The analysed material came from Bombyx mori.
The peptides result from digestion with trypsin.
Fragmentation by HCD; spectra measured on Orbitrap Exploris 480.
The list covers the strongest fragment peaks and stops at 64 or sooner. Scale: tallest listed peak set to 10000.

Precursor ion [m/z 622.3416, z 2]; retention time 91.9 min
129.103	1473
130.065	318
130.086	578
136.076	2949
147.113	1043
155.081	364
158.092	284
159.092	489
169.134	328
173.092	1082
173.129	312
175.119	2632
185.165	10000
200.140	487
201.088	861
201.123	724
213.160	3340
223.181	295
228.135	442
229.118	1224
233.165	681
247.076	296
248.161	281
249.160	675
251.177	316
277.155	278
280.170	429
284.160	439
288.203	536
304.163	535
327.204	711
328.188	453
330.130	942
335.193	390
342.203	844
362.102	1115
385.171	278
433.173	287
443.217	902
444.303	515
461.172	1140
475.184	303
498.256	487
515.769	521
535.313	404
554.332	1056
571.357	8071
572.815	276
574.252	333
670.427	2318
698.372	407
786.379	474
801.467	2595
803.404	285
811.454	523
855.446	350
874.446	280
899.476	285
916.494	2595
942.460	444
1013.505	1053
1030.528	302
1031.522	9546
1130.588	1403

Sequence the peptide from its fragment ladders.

A precursor at m/z 622.3416 with charge 2+ means a neutral mass of 1242.669 Da.

We read the y series from the C-terminus, starting from water plus a proton (19.018):
y1 175.119: +156.101 = R
y2 288.203: +113.084 = L/I
y? 571.357: +283.154 = a stretch of undetermined residues
y? 670.427: +99.070 = V
y? 801.467: +131.040 = M
y? 916.494: +115.027 = D
y? 1031.522: +115.028 = D
y? 1130.588: +99.066 = V
End of the y ladder to MH+: 113.09 = L/I

b series, N-terminal end first, starting from the mass of a proton (1.007):
b2 213.160: +212.153 = maybe L/I + V; order not shown
b3 328.188: +115.028 = D
b4 443.217: +115.029 = D
b5 574.252: +131.035 = M

These singly charged ions give only part of the sequence: LVDDMV{283.154}LR. Leu and Ile weigh the same, so both are written L.

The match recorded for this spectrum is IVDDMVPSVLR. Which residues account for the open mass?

- PSV: calculated 283.153, observed 283.154
The peptide's calculated mass is 1242.664 Da.

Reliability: 0.99
Interpreted peaks: 185.17 a2 | 1031.52 y9 | 571.36 y5 | 213.16 b2 | 175.12 y1 | 801.47 y7 | 916.49 y8 | 670.43 y6 | 1130.59 y10 | 461.17 int. VDDM | 362.10 int. DDM | 554.33 y5-NH3 | 1013.51 y9-H2O | 330.13 int. VDD | 443.22 b4 | 327.20 y6-NH3++ | 288.20 y2 | 328.19 b3 | 284.16 int. VPS | 574.25 b5 | 247.08 int. DM | 899.48 y8-NH3 | 158.09 y1-NH3